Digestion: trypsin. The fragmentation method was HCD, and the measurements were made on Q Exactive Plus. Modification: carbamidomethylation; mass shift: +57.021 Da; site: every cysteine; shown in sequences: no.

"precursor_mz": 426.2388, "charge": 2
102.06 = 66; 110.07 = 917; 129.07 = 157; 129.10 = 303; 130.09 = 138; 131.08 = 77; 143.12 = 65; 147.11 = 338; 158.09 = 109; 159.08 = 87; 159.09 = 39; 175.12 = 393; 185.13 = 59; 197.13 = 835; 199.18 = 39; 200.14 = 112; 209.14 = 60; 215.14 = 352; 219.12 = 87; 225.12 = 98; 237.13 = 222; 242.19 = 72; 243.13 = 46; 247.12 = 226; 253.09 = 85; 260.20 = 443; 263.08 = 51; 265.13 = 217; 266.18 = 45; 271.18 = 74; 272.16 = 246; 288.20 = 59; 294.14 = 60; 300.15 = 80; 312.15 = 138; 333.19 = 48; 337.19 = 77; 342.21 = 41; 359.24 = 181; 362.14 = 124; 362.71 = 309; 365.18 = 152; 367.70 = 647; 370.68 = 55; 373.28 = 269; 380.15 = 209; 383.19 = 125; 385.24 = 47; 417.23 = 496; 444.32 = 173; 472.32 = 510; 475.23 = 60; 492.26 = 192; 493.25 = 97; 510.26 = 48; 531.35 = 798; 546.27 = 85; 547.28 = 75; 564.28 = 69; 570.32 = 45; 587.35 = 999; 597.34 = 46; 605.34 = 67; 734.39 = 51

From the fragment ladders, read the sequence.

Given a precursor m/z of 426.2388 and a charge of 2+, the neutral mass equals 850.463 Da.

Take water plus a proton (19.018) as the start and read the y series from the C-terminus:
y1 175.12: +156.10 = R
y2 288.20: +113.08 = L/I
y3 359.24: +71.04 = A
y4 472.32: +113.08 = L/I
y5 587.35: +115.03 = D
Spacing between the final y ion and MH+: 264.12 = possibly T + Y

In the b series, reading runs from the N-terminus and begins at a proton (1.007):
b2 265.13: +264.12 = possibly T + Y
b3 380.15: +115.02 = D
b5 564.28: +184.13 = possibly A + L/I
Delta mass, final b ion to full peptide (MH+ minus water): 269.18 = possibly L/I + R

Reading, N- to C-terminus: (264.12 Da)DLALR (unresolved stretches are given as masses). Each L may be isoleucine.

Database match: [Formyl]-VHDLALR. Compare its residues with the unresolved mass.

Gap 264.12 -> [Formyl]-VH (264.122)
Peptide mass: 850.466 Da (calculated).

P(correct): 85%
Annotation: y1 = 175.12; y2 = 288.20; y3 = 359.24; y4 = 472.32; y5 = 587.35; y6^2 = 362.71; b2 = 265.13; b3 = 380.15; b5 = 564.28; y1-NH3 = 158.09; y2-NH3 = 271.18; y3-NH3 = 342.21; y5-NH3 = 570.32; b3-H2O = 362.14; b4-H2O = 475.23; b5-H2O = 546.27; a2 = 237.13; parent-H2O^2 = 417.23; internal-LA = 185.13; internal-HD = 253.09; internal-DLA = 300.15; imm(H) = 110.07